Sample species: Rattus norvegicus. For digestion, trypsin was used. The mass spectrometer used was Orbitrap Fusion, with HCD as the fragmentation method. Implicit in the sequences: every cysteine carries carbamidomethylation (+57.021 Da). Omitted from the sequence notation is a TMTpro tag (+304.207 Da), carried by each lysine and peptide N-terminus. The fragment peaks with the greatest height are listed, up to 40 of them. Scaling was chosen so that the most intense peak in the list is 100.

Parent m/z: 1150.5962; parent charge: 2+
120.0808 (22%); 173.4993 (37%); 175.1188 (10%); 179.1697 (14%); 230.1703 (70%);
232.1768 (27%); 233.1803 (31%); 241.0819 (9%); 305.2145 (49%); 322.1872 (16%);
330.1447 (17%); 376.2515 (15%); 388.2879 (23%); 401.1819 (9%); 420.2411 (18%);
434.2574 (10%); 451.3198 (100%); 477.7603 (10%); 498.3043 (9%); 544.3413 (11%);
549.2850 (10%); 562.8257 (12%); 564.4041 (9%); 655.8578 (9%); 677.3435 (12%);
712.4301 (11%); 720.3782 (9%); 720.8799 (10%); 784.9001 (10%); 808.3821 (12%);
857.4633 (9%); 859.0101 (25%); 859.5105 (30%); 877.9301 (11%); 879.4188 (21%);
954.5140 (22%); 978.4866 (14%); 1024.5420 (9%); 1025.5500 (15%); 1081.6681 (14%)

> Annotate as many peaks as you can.
451.3198 -> y1 +K | 1024.5420 -> y6 | 420.2411 -> b1 +D | 549.2850 -> b2 +E | 677.3435 -> b3 +Q | 808.3821 -> b4 +M | 879.4188 -> b5 +A | 978.4866 -> b6 +V | 305.2145 -> whole tag

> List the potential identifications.
DEQMAVQGICADQVK
Posterior probability: 0.99